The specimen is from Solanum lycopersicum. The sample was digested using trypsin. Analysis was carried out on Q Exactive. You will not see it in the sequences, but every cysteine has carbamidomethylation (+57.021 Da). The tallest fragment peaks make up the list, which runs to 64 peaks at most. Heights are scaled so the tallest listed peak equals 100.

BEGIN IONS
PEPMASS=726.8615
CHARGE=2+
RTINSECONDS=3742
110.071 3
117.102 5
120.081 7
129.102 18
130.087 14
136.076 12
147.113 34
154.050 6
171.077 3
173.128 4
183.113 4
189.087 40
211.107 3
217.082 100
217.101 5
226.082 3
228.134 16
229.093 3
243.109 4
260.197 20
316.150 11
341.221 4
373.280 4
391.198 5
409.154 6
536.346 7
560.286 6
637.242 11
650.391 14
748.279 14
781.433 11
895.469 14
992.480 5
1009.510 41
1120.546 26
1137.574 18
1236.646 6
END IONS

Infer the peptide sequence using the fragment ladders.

The 2+ precursor at m/z 726.8615 corresponds to a neutral mass of 1451.708 Da.

The y ladder begins at 19.018 (water plus a proton) and is read from the C-terminus:
y1 147.113: +128.095 = K
y2 260.197: +113.084 = L/I
y3 373.280: +113.083 = L/I
y4 536.346: +163.066 = Y
y5 650.391: +114.045 = N
y6 781.433: +131.042 = M
y7 895.469: +114.036 = N
y8 1009.510: +114.041 = N
y9 1137.574: +128.064 = Q
y10 1236.646: +99.072 = V
Subtracting the last y ion from MH+: 216.07 = a gap consistent with D + T, or E + S

b series, N-terminal end first, starting from the mass of a proton (1.007):
b2 217.082: +216.075 = a gap consistent with D + T, or E + S
b3 316.150: +99.068 = V

Reading, N- to C-terminus: <216.075>VQNNMNYLLK (unresolved stretches are given as masses). Mass does not tell L from I, so L stands for either.

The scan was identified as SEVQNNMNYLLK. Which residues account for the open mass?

Gap 216.075 -> SE (216.075)
The peptide's calculated mass is 1451.708 Da.

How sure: 99%
Peaks accounted for:
- 147.113: y1
- 260.197: y2
- 373.280: y3
- 536.346: y4
- 650.391: y5
- 781.433: y6
- 895.469: y7
- 1009.510: y8
- 1137.574: y9
- 1236.646: y10
- 217.082: b2
- 316.150: b3
- 129.102: y1-H2O
- 130.087: y1-NH3
- 992.480: y8-NH3
- 1120.546: y9-NH3
- 189.087: a2
- 228.134: internal VQ
- 229.093: internal NN
- 243.109: internal QN
- 391.198: internal NYL
- 409.154: internal MNY
- 136.076: imm Y